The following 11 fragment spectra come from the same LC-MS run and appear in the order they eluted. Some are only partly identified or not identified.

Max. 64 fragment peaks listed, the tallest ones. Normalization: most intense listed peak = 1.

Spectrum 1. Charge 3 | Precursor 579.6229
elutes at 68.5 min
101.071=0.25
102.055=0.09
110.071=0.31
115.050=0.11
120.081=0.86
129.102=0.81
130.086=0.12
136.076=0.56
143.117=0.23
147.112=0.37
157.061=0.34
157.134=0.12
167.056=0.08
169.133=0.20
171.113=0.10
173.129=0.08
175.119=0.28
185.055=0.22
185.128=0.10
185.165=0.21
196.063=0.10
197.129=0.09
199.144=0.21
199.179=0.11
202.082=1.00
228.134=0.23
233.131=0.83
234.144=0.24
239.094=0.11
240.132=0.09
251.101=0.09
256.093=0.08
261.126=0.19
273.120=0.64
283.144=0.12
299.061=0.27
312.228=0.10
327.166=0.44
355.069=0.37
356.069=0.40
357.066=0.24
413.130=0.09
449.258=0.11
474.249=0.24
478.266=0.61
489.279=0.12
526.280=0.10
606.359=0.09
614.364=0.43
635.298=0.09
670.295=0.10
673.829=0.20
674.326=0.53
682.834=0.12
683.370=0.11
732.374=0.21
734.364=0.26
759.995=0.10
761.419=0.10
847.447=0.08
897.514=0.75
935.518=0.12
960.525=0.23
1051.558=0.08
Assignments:
147.112 → y1 +K
234.144 → y2 +S
478.266 → y4 +PF
606.359 → y5 +K
935.518 → y8 +SEL
682.834 → y12++
732.374 → y13++ +V
202.082 → b2 +SN
273.120 → b3 +A
129.102 → y1-H2O
130.086 → y1-NH3
673.829 → y12-H2O++
674.326 → y12-NH3++
185.055 → b2-NH3
256.093 → b3-NH3
101.071 → immonium Q
102.055 → immonium E
120.081 → immonium F
First choice: SNAVQDADSELKPFSK via the M+1 peak
P(correct): 0.99
Explained intensity: 40%
Bonds covered: 8 of 15
Measured neutral mass: 1735.847 Da (M+1 peak)

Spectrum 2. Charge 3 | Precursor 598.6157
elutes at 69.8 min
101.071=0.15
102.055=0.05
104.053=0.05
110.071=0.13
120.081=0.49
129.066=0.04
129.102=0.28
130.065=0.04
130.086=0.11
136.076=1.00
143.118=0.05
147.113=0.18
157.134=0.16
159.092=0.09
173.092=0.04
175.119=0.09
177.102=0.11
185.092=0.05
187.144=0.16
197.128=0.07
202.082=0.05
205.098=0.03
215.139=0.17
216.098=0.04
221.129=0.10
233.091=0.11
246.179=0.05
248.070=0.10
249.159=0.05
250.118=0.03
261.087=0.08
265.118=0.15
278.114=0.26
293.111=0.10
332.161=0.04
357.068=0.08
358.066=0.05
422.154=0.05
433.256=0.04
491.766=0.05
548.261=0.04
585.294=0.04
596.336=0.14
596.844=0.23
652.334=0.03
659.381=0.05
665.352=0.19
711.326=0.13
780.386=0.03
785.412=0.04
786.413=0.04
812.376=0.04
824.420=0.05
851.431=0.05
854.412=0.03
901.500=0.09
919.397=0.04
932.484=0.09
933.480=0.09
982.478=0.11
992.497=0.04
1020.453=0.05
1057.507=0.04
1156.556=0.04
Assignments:
175.119 → y1 +R
665.352 → y5
812.376 → y6 +M[+15.9949]
585.294 → y9++ +IMI
278.114 → b2 +YN
261.087 → b2-NH3
250.118 → a2
101.071 → immonium Q
104.053 → immonium M
110.071 → immonium H
136.076 → immonium Y
First choice: YNVSC[+57.0215]IMIM[+15.9949]PQHQR via the M+1 peak
P(correct): 0.45
Measured neutral mass: 1792.825 Da (M+1 peak)

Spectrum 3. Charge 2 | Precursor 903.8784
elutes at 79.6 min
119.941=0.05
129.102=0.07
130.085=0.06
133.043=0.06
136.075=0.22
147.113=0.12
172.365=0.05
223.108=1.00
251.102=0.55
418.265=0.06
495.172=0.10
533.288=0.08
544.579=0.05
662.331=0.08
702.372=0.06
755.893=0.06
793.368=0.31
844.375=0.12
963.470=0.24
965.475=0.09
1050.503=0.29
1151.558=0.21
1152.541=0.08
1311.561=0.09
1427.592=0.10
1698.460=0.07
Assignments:
147.113 → y1 +K
418.265 → y4 +SAI
533.288 → y5 +D
662.331 → y6 +E
793.368 → y7 +M
963.470 → y9 +GI
1050.503 → y10 +S
1151.558 → y11 +T
1311.561 → y12 +C[+57.0215]
251.102 → b2 +SY
495.172 → b4 +ED
129.102 → y1-H2O
130.085 → y1-NH3
223.108 → a2
133.043 → immonium C(cam)
136.075 → immonium Y
First choice: SYEDC[+57.0215]TSGIMEDSAIK via the M+1 peak
P(correct): 0.99
Explained intensity: 83%
Bonds covered: 10 of 15
Measured neutral mass: 1805.742 Da (M+1 peak)

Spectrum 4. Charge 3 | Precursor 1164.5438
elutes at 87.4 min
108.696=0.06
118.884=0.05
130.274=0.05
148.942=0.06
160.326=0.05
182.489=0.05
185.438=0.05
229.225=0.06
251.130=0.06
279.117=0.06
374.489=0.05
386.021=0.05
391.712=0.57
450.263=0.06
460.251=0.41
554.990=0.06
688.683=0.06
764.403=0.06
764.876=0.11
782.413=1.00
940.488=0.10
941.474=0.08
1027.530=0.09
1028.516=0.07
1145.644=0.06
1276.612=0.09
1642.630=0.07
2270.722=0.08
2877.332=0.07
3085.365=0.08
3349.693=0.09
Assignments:
460.251 → y4
782.413 → y7 +PPQ
391.712 → y7++
940.488 → y9 +GT
1027.530 → y10 +S
764.403 → y7-H2O
First choice: IMSAESSSSTETSVVSSSSVSNATFSGTPPQPTSR via the M+1 peak
P(correct): 0.55
Measured neutral mass: 3490.610 Da (M+1 peak)

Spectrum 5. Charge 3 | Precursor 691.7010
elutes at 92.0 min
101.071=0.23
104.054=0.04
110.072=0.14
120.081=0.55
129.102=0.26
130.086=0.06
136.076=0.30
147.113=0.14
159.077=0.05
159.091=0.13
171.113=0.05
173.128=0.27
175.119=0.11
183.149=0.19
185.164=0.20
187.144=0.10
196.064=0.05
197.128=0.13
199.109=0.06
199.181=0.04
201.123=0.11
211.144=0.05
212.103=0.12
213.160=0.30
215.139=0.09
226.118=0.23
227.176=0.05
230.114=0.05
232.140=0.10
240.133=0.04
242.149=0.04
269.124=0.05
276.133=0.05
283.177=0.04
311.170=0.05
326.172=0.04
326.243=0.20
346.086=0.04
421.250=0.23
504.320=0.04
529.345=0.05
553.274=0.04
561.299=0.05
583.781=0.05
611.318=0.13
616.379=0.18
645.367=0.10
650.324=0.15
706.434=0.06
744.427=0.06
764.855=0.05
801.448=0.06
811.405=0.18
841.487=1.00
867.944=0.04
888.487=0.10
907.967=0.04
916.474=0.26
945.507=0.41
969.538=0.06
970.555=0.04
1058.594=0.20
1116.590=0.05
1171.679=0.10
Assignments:
175.119 → y1 +R
232.140 → y2 +G
529.345 → y5 +ALL
616.379 → y6 +S
744.427 → y7 +Q
841.487 → y8 +P
421.250 → y8++
969.538 → y9 +Q
230.114 → b3 +AGT
212.103 → b3-H2O
311.170 → b4-H2O
553.274 → b7-H2O
811.405 → b10-NH3
101.071 → a2
120.081 → immonium F
First choice: AGTVNGAVGTQFQPQSALLGR via the M+1 peak
P(correct): 0.90
Explained intensity: 36%
Bonds covered: 8 of 20
Measured neutral mass: 2072.081 Da (M+1 peak)

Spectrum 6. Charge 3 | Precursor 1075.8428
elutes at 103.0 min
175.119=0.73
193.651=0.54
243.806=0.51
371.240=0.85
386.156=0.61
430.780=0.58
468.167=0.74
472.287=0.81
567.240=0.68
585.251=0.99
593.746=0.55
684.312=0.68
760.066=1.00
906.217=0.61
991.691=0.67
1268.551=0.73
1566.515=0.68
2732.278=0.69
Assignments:
175.119 → y1 +R
371.240 → y3 +PV
472.287 → y4 +T
1268.551 → y10
585.251 → b6
684.312 → b7 +V
567.240 → b6-H2O
First choice: ESDPGVVTQDVNTTTAVLQNENEYM[+15.9949]TPVR via the M+2 peak
P(correct): 0.55
Measured neutral mass: 3224.507 Da (M+2 peak)

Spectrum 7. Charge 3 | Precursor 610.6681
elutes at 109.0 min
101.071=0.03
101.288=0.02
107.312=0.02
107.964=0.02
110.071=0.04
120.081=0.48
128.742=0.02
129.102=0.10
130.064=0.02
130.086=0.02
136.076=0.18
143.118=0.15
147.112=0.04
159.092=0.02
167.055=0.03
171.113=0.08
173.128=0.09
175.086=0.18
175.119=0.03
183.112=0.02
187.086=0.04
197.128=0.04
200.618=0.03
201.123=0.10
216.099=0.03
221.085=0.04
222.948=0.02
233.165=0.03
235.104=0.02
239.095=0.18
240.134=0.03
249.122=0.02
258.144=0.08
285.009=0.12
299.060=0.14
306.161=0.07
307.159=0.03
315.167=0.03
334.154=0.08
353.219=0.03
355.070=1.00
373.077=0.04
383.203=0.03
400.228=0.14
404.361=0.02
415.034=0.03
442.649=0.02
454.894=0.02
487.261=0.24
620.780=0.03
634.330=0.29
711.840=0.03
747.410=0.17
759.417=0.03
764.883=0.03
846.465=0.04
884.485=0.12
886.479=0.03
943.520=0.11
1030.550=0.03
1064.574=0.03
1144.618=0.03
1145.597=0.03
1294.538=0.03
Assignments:
175.119 → y1 +R
400.228 → y4 +PAG
200.618 → y4++
487.261 → y5 +S
634.330 → y6 +F
747.410 → y7 +L
943.520 → y9 +PV
1030.550 → y10 +S
1144.618 → y11 +N
171.113 → b2 +GL
258.144 → b3 +S
383.203 → y4-NH3
240.134 → b3-H2O
353.219 → b4-H2O
1064.574 → b12-H2O
143.118 → a2
216.099 → internal GSA
315.167 → internal GSAV
120.081 → immonium F
First choice: GLSLGSAVNSPVLFSPAGR via the M+1 peak
P(correct): 0.98
Explained intensity: 38%
Bonds covered: 10 of 18
Measured neutral mass: 1828.982 Da (M+1 peak)

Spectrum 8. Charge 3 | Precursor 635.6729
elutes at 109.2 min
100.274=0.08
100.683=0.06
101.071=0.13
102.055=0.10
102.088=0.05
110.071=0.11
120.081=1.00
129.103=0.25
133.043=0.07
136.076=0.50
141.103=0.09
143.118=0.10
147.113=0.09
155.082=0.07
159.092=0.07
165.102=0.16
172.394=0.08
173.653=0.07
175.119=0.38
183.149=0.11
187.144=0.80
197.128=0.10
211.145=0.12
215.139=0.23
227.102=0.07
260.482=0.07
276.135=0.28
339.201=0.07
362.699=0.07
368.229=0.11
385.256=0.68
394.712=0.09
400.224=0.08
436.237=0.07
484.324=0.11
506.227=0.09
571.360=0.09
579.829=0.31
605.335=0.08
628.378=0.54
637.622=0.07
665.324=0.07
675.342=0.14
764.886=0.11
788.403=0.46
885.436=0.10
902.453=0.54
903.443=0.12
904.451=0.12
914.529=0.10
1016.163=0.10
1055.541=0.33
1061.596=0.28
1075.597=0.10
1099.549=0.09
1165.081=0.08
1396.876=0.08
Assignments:
175.119 → y1 +R
385.256 → y3 +PL
484.324 → y4 +V
571.360 → y5 +S
628.378 → y6 +G
788.403 → y7 +C[+57.0215]
394.712 → y7++
902.453 → y8 +N
276.135 → b2 +FQ
675.342 → b6
368.229 → y3-NH3
1099.549 → y10-NH3
183.149 → internal PL-CO
187.144 → internal LT-CO
197.128 → internal VP
211.145 → internal PL
215.139 → internal LT
101.071 → immonium Q
120.081 → immonium F
133.043 → immonium C(cam)
First choice: FQASQLLTLNC[+57.0215]GSVPLR via the M+1 peak
P(correct): 0.99
Explained intensity: 58%
Bonds covered: 9 of 16
Measured neutral mass: 1903.997 Da (M+1 peak)

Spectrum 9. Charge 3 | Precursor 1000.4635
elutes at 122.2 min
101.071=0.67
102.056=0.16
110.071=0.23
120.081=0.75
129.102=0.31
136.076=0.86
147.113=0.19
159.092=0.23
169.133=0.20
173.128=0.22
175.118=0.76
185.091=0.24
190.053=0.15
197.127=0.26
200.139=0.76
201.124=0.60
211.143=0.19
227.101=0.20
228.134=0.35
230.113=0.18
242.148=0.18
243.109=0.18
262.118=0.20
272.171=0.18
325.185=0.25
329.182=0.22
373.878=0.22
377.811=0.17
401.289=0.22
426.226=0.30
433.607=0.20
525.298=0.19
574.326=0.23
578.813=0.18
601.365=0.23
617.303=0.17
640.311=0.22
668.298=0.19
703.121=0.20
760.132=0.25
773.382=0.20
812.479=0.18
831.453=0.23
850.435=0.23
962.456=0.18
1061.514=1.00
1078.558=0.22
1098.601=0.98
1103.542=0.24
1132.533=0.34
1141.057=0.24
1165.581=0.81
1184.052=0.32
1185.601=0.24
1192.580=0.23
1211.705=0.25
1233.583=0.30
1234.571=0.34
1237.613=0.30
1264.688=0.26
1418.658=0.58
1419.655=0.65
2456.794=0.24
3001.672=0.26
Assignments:
175.118 → y1 +R
401.289 → y3 +LI
601.365 → y5 +AE
831.453 → y7 +TE
1061.514 → y9 +DD
1132.533 → y10 +A
1233.583 → y11 +T
617.303 → y11++
1418.658 → y14 +GGA
102.056 → immonium E
1419.655 → y14 iso1
First choice: TASSETTMEEELGLVGGATADDTEAELIR via the M+3 peak
P(correct): 0.90
Explained intensity: 23%
Bonds covered: 8 of 28
Measured neutral mass: 2998.369 Da (M+3 peak)

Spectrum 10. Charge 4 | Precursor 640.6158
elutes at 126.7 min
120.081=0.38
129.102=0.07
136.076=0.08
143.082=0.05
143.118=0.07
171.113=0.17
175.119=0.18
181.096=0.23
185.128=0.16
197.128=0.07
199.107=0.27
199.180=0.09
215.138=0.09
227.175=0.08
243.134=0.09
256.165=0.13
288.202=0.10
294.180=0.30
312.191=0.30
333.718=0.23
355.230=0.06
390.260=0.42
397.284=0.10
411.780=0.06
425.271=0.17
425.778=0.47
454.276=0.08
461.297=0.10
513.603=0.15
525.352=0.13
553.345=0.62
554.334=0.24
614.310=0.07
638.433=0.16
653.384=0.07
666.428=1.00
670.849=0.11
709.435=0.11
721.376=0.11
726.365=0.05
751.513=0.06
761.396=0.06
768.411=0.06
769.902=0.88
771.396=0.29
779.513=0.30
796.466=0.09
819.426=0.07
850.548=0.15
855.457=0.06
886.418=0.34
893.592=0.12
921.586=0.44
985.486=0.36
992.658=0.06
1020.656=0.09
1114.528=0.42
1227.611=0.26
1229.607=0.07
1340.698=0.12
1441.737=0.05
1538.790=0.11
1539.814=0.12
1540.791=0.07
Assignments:
175.119 → y1 +R
288.202 → y2 +L
771.396 → y6
886.418 → y7 +D
985.486 → y8 +V
1114.528 → y9 +E
1227.611 → y10 +L
614.310 → y10++
1340.698 → y11 +L
670.849 → y11++
1441.737 → y12 +T
721.376 → y12++
1538.790 → y13 +P
769.902 → y13++
513.603 → y13+++
454.276 → b4
553.345 → b5 +V
666.428 → b6 +L
333.718 → b6++
779.513 → b7 +L
390.260 → b7++
850.548 → b8 +A
425.778 → b8++
921.586 → b9 +A
461.297 → b9++
1020.656 → b10 +V
761.396 → y13-NH3++
525.352 → a5
638.433 → a6
751.513 → a7
893.592 → a9
992.658 → a10
143.082 → internal AA
143.118 → internal AV-CO
171.113 → internal AV
181.096 → internal PT-H2O
185.128 → internal LA
197.128 → internal VP
199.107 → internal PT
199.180 → internal LL-CO
215.138 → internal TL
227.175 → internal LL
243.134 → internal LE
256.165 → internal LAA
294.180 → internal PTL-H2O
312.191 → internal PTL
653.384 → internal PTLLEV
First choice: RLPSVLLAAVPTLLEVDMSQHLR via the M+1 peak
P(correct): 0.99
Explained intensity: 85%
Bonds covered: 16 of 22
Measured neutral mass: 2558.434 Da (M+1 peak)

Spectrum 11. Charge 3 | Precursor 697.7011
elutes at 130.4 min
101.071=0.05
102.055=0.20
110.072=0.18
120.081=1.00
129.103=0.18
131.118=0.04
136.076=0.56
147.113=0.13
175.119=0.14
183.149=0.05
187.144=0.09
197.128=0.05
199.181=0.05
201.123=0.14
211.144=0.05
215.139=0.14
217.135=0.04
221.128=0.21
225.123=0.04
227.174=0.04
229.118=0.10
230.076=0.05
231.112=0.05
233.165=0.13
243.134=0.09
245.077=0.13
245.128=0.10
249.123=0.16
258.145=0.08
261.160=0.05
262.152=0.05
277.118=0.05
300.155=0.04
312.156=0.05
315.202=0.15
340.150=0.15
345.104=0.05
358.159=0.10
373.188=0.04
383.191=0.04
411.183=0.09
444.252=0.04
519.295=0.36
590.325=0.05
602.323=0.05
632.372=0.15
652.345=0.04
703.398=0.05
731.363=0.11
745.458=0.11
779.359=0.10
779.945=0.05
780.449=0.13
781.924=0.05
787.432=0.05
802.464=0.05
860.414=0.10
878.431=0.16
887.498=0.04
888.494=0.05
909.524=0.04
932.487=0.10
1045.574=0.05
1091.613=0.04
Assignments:
147.113 → y1 +K
703.398 → y6
802.464 → y7 +V
781.924 → y13++
245.077 → b2 +ED
358.159 → b3 +L
129.103 → y1-H2O
258.145 → y2-H2O
340.150 → b3-H2O
411.183 → b4-H2O
102.055 → a1
300.155 → internal DLA
120.081 → immonium F
First choice: EDLAVFIEELEVVEAKEK via the M+1 peak
P(correct): 0.90
Explained intensity: 32%
Bonds covered: 6 of 17
Measured neutral mass: 2090.081 Da (M+1 peak)

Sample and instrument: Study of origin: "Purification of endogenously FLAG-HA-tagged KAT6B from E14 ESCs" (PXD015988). The sample is from Mus musculus. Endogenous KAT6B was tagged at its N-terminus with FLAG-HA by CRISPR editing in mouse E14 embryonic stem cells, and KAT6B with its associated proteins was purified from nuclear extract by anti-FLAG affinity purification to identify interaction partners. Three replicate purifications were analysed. Sample conditions: strain: E14 embryonic stem cells; material: nuclear extract; genotype: endogenous N-terminal FLAG-HA-tagged Kat6b; treatment: FLAG affinity purification, bait KAT6B; extract: anti-FLAG pull-down eluate, in-gel trypsin digest. Proteins were proteolysed with trypsin. Instrument: Orbitrap Fusion Lumos; fragmentation: HCD.